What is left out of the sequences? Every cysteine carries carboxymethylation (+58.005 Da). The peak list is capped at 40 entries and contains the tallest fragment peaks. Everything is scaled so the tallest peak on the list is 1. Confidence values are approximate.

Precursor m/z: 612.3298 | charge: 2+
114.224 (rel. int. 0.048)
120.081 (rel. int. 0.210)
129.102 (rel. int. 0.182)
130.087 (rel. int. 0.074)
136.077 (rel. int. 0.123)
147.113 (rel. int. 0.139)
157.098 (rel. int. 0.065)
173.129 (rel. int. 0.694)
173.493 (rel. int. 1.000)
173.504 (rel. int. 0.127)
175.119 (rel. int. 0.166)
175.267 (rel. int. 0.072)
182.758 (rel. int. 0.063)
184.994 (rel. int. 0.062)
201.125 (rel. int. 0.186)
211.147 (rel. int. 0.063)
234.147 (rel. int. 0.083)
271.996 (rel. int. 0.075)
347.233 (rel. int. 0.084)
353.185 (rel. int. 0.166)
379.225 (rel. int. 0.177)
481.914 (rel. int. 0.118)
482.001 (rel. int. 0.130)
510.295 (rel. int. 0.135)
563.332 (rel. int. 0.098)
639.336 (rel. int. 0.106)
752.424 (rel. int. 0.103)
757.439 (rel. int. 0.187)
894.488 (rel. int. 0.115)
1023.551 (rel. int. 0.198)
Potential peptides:
1. SIEAALEYISK (99%)
Modifications: none; Calculated monoisotopic mass: 1222.6445 Da; Precursor error: +0.4 ppm; Matched intensity: 44%; Backbone bonds with an ion: 8 of 10; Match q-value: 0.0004; Source protein: Serine/threonine-protein kinase LATS2 (LATS2, Q9NRM7); Organism: Homo sapiens; Neutral mass: 1222.645 Da
Peaks accounted for:
ion	m/z
a2	173.13
y9	1023.55
b2	201.13
y1-18	129.10
y1	147.11
y4	510.30
imm(Y)	136.08
y8	894.49
y5	639.34
y6	752.42
y3	347.23
y2	234.15
y1-17	130.09

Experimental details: Species: Homo sapiens. BioID proximity labelling in immortalized human podocytes with BirA-tagged RhoA, Rac1 and Cdc42 baits. Baits cover wild-type, nucleotide-free and constitutively active forms to map interactors of each nucleotide state. The sample: material: immortalized podocytes, streptavidin pulldown; treatment: BioID bait Rac1; genotype: wild type. Cleavage enzyme: trypsin. Measured on Orbitrap Fusion.